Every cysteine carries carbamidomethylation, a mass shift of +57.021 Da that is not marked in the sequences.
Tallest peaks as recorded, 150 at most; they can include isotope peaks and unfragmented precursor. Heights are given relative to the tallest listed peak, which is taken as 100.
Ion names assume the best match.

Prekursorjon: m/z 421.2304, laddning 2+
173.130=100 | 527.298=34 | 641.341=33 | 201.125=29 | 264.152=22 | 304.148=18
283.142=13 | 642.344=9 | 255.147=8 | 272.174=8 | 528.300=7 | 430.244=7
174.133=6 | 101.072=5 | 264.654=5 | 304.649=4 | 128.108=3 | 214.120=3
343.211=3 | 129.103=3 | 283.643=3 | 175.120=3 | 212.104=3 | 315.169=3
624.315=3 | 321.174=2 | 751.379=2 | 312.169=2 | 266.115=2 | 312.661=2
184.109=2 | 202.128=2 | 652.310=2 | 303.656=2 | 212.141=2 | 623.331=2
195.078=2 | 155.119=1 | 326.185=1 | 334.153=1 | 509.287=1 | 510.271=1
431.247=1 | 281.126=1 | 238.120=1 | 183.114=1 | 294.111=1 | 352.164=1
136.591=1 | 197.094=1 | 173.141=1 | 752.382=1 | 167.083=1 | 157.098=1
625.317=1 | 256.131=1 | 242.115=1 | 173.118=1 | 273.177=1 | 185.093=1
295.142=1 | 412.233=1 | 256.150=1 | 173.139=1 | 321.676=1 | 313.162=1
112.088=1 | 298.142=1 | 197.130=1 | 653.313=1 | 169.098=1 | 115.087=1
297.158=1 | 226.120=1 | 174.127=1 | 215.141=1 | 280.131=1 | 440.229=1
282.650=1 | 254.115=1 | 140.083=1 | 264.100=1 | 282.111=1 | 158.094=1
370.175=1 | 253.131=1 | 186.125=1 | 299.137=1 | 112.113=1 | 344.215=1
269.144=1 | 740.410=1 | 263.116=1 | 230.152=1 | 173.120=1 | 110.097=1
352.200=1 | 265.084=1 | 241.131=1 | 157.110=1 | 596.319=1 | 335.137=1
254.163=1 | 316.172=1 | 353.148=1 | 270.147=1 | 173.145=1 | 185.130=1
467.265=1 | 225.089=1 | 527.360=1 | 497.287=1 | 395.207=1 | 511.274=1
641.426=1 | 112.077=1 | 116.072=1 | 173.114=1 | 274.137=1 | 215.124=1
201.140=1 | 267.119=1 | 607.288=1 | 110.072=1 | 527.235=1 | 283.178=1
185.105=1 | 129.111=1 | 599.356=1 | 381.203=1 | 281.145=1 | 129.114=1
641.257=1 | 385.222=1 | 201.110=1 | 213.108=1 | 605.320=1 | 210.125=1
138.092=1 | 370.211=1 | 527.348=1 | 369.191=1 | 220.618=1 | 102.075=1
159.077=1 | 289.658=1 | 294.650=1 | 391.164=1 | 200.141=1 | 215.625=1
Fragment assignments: y1 (175.120) | y2 (272.174) | y3 (343.211) | y4 (430.244) | y5 (527.298) | y5++ (264.152) | y6 (641.341) | y6++ (321.174) | y7 (740.410) | b2 (201.125) | b3 (315.169) | y1-H2O (157.110) | y1-NH3 (158.094) | y2-H2O (254.163) | y2-NH3 (255.147) | y3-NH3 (326.185) | y4-H2O (412.233) | y5-H2O (509.287) | y5-NH3 (510.271) | y6-H2O (623.331) | y6-NH3 (624.315) | y6-H2O++ (312.169) | y6-NH3++ (312.661) | b2-H2O (183.114) | b3-H2O (297.158) | b3-NH3 (298.142) | a2 (173.130) | internal-PS-CO (157.098) | internal-SA (159.077) | internal-PS-H2O (167.083) | internal-AP (169.098) | internal-NP-CO (184.109) | internal-PS (185.093) | internal-VN-CO (186.125) | internal-NP (212.104) | internal-VN (214.120) | internal-PSA-H2O (238.120) | internal-PSA (256.131) | internal-NPS-H2O (281.126) | internal-NPS (299.137) | internal-NPSA (370.175) | R-NH3 immonium (112.088) | R immonium (129.114) | b2 isotope (202.128) | internal-NP isotope (213.108) | internal-VN isotope (215.124) | y2-NH3 isotope (256.150) | y5++ isotope (264.654) | y2 isotope (273.177) | y6-NH3++ isotope (313.162) | b3 isotope (316.172) | y6++ isotope (321.676) | y3 isotope (344.215) | y4 isotope (431.247) | y5-NH3 isotope (511.274) | y5 isotope (528.300) | y6-NH3 isotope (625.317) | y6 isotope (642.344)
Suggested sequence: TVNPSAPR
Reliability: 99%
Modifications: none
Elemental formula: C35H60N12O12
Backbone bonds with an ion: 7 of 7
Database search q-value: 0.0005
Protein's organism: Homo sapiens
Precursor neutral mass: 840.446 Da
Peptide ends: one end was not made by the enzyme

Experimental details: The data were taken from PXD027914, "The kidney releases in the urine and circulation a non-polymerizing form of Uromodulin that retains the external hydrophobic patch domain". The analysed material came from Homo sapiens. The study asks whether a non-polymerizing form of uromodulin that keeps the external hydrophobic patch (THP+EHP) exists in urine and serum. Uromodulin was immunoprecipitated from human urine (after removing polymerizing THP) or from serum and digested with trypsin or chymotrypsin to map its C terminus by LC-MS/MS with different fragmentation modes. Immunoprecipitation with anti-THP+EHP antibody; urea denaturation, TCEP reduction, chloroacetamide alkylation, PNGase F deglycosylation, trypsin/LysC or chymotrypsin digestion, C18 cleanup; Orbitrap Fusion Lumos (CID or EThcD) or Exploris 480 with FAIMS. Recorded for this sample: method: Orbitrap Fusion Lumos, trypsin digest, EThcD. The digesting enzyme was trypsin. The fragmentation method was HCD.